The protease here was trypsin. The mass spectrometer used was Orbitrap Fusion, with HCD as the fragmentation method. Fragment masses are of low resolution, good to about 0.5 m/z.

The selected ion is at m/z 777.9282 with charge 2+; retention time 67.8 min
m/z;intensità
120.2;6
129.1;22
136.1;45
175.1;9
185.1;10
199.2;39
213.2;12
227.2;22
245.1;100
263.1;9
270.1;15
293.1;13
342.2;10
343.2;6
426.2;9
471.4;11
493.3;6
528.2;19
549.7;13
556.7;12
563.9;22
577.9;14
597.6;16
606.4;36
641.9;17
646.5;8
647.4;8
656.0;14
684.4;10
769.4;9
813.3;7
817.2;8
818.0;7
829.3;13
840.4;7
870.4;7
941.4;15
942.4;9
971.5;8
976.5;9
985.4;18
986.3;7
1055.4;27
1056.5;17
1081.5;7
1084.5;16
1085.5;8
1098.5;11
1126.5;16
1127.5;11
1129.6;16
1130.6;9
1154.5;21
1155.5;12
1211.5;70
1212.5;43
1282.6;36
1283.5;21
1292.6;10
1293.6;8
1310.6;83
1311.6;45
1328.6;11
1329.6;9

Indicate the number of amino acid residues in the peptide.
It has 15 residues.

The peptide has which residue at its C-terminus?
Leucine or isoleucine, i.e. L/I.

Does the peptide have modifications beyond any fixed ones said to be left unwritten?
No.

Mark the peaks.
245.1 (y2) | 1084.5 (y11) | 1328.6 (y13) | 227.2 (b2) | 342.2 (b3) | 528.2 (b5) | 684.4 (b6) | 941.4 (b9) | 1055.4 (b10) | 1154.5 (b11) | 577.9 (b11++) | 1211.5 (b12) | 606.4 (b12++) | 1310.6 (b13) | 1292.6 (b13-H2O) | 199.2 (a2) | 1126.5 (a11) | 1282.6 (a13) | 471.4 (b9++ or b4) | 656.0 (b13++ or y13-H2O++) | 942.4 (b9 M+1) | 1056.5 (b10 M+1) | 1085.5 (y11 M+1) | 1155.5 (b11 M+1) | 1212.5 (b12 M+1) | 1311.6 (b13 M+1) | 1329.6 (y13 M+1)

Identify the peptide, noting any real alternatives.
LLDEGRAGENVGVLL
Estimated confidence: 99%
Close rivals: none

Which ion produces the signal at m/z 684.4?
That's b6 at m/z 684.4, in other words the first 6 residues (LLDEGR), charge 1+.

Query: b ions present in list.
b2, b3, b5, b6, b9, b10, b11, b12 and b13.